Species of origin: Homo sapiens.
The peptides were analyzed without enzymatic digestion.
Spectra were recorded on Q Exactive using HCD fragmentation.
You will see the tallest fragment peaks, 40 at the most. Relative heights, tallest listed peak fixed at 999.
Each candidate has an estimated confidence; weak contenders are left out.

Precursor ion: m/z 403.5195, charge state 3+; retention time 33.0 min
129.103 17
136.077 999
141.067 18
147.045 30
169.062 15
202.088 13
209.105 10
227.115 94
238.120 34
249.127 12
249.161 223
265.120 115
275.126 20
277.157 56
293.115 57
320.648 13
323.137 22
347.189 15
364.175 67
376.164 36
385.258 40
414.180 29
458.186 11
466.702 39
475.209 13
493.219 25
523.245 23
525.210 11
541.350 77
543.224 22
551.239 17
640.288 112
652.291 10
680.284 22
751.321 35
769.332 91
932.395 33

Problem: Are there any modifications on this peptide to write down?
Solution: None.

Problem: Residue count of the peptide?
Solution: 9 amino acid residues.

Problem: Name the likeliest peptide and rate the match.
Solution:
- YLYEFEHHA, near certain

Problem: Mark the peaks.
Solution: 227.115 = y(2); 364.175 = y(3); 493.219 = y(4); 640.288 = y(5); 320.648 = y(5) 2+; 769.332 = y(6); 932.395 = y(7); 466.702 = y(7) 2+; 523.245 = y(8) 2+; 277.157 = b(2); 209.105 = y(2)-H2O; 475.209 = y(4)-H2O; 751.321 = y(6)-H2O; 376.164 = y(6)-H2O 2+; 249.161 = a(2); 265.120 = int(YE-CO); 275.126 = int(HH); 293.115 = int(YE); 414.180 = int(FEH); 543.224 = int(EFEH); 551.239 = int(FEHH); 136.077 = Y immonium

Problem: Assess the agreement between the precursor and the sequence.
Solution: m/z (calc) = 403.5172; error = +5.7 ppm.

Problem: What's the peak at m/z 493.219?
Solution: The identity of the m/z 493.219 peak is y(4): the last 4 residues (EHHA), charge 1+.

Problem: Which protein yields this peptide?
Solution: Carboxylesterase 4A (CES4A, Q5XG92), residues 445 to 453.